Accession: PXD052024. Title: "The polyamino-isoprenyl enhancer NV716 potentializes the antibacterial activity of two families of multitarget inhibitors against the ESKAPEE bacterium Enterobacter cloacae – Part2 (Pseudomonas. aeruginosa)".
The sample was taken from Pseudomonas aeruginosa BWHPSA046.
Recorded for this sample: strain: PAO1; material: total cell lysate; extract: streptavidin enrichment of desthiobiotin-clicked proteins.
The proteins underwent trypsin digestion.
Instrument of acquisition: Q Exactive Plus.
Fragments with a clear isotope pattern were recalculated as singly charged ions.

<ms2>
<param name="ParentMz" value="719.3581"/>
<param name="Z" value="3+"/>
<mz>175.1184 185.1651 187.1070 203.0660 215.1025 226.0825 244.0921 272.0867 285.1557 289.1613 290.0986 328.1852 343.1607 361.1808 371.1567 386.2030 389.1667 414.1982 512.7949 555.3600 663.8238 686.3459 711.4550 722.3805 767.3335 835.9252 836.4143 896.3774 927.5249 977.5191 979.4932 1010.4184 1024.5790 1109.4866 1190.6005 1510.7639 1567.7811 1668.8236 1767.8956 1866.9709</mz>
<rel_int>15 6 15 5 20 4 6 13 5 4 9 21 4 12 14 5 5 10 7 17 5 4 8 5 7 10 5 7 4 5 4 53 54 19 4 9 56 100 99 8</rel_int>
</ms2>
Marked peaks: 175.1184 -> y1 +R; 361.1808 -> y3 +AD; 686.3459 -> y6 +LPD; 663.8238 -> y12++; 1510.7639 -> y14 +AI; 1567.7811 -> y15 +G; 1668.8236 -> y16 +T; 1767.8956 -> y17 +V; 1866.9709 -> y18 +V; 203.0660 -> b2 +SD; 290.0986 -> b3 +S; 389.1667 -> b4 +V; 272.0867 -> b3-H2O; 371.1567 -> b4-H2O; 187.1070 -> SV internal; 386.2030 -> AISN internal
Top candidate: SDSVVTGAISNGRPELPDADR, 0.99
Molecular formula: C88H146N28O35 | Theoretical neutral mass: 2155.0505 Da | Error: +0.9 ppm | Cleavages seen: 10 of 20 | Order not shown by the fragments: S1-D2, A8-I9, S10-E15, L16-D18, A19-D20